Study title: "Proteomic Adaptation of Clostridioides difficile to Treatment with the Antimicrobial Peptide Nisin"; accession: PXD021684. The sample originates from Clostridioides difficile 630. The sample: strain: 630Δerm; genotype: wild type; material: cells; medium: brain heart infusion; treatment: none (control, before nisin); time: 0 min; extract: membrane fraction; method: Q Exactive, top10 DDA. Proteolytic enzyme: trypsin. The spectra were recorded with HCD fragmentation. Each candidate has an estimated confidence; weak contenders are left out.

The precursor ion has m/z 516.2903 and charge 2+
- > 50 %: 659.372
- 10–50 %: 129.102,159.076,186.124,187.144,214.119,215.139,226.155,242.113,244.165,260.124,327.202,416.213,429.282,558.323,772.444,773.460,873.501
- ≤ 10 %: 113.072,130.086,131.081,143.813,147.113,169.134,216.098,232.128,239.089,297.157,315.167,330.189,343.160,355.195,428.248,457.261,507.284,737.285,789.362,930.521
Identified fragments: 147.113 y_1, 244.165 y_2, 429.282 y_4, 558.323 y_5, 659.372 y_6, 330.189 y_6++, 873.501 y_8, 930.521 y_9, 159.076 b_2, 260.124 b_3, 129.102 y_1-H2O, 130.086 y_1-NH3, 226.155 y_2-H2O, 428.248 y_8-H2O++, 242.113 b_3-H2O, 355.195 b_4-H2O, 131.081 a_2, 232.128 a_3, 507.284 precursor-H2O++, 186.124 GK internal, 187.144 TI-CO internal, 215.139 TI internal, 297.157 EGK-H2O internal, 315.167 EGK internal, 416.213 TEGK internal
Peptide matches: {"TGTITEGKPK": "confident"}
Modified residues: none
Chemical formula: C44H78N12O16
Calculated monoisotopic mass: 1030.5659 Da
Matched intensity: 81%
Neutral mass: 1030.566 Da
Residues whose order the peaks leave open: G7-K8